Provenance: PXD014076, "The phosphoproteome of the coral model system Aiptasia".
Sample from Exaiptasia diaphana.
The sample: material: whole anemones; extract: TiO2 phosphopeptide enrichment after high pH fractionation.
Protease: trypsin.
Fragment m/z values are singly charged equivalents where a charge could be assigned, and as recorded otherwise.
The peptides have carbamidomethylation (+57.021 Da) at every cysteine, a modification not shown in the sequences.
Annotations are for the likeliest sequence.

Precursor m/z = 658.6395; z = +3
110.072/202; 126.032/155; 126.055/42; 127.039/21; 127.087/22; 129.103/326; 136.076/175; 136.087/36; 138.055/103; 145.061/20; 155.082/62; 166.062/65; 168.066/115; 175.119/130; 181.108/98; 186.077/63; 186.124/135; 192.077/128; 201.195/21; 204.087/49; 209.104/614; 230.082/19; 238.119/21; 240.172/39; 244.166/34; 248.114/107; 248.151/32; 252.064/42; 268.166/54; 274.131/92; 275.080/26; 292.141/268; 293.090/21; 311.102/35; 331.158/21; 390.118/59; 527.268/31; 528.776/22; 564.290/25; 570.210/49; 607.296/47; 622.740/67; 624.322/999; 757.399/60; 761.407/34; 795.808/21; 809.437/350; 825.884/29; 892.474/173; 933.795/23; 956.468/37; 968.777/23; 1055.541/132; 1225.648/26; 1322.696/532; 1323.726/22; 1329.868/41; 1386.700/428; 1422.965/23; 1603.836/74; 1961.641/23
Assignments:
110.072: imm H
127.087: int(PG-CO)
136.076: imm Y
155.082: int(PG)
175.119: y1
181.108: a2
186.124: int(GK)
209.104: b2
268.166: int(PGI)
292.141: b3-H3PO4
390.118: b3
527.268: y4
570.210: b5-H2O
607.296: y5-NH3
624.322: y5
757.399: b8-H3PO4
809.437: y7
892.474: y8-CH4SO
956.468: y8
1055.541: y9-CH4SO
1225.648: y11-CH4SO
1322.696: y12-CH4SO
1386.700: y12
Candidate: AHT[Phospho]PTPGIYM[Oxidation]GKPSQHR 0.99
Modifications: phosphorylation on T3 and oxidation on M10 | Elemental formula: C82H129N26O27PS | Precursor error: -0.6 ppm | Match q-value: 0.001 | Order not shown by the fragments: A1-H2, P4-T5, P6-Y9, G11-K12, S14-H16